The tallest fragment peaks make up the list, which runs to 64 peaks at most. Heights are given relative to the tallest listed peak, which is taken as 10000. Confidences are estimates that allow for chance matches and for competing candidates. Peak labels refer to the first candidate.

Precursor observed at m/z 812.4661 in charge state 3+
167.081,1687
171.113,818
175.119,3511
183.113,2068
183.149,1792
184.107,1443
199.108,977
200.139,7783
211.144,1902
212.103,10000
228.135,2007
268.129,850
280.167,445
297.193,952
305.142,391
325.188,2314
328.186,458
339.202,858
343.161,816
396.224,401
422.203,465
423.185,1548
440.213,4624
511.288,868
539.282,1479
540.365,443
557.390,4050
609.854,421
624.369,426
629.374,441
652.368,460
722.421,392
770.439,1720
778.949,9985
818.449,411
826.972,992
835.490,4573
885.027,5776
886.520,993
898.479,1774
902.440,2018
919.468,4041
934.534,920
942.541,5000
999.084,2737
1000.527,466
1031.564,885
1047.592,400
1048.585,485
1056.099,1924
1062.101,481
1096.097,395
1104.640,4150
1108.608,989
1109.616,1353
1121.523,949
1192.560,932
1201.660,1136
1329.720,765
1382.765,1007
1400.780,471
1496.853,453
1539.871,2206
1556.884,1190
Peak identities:
  175.119 y1 +R
  557.390 y4 +ILR
  835.490 y6 +YD
  934.534 y7 +V
  1048.585 y8 +N
  609.854 y10^2 +GI
  1556.884 y13 +PIQ
  778.949 y13^2
  885.027 y15^2 +VL
  942.541 y16^2 +D
  999.084 y17^2 +I
  1056.099 y18^2 +N
  1104.640 y19^2 +P
  228.135 b2 +NI
  325.188 b3 +P
  540.365 y4-NH3
  818.449 y6-NH3
  1031.564 y8-NH3
  1201.660 y10-NH3
  1329.720 y11-NH3
  1539.871 y13-NH3
  770.439 y13-NH3^2
  826.972 y14-NH3^2
  1047.592 y18-NH3^2
  422.203 b4-NH3
  200.139 a2
  297.193 a3
  171.113 int GI
  183.149 int IP-CO
  184.107 int PN-CO
  211.144 int IP
  212.103 int PN
  328.186 int IDV
  339.202 int PIQ
  343.161 int NID
  396.224 int PIQG
  440.213 int PNID
  539.282 int PNIDV
  652.368 int PNIDVL
Possible sequences: {"NIPNIDVLPIQGINVYDILRR": "99%"}
PTMs: none
Theoretical neutral mass: 2434.3696 Da
Precursor mass error: +2.8 ppm
Matched intensity: 78%
Bond coverage: 12 of 20
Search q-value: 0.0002
Protein: Large ribosomal subunit protein uL4 (rplD, A0A1I7NCW4)
Order taken from the database: N1-I2, V7-L8, P9-Q11, G12-I13, Y16-D17, I18-R20

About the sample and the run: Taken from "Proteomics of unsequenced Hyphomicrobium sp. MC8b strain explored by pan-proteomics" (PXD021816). Taxonomy: Hyphomicrobium sp. MC8b. Recorded for this sample: strain: MC8b; material: cells; medium: mineral minimal medium; time: exponential phase; genome: PRJEB40967. Proteins were cut into peptides with trypsin. The experiment used Q Exactive HF as its mass spectrometer.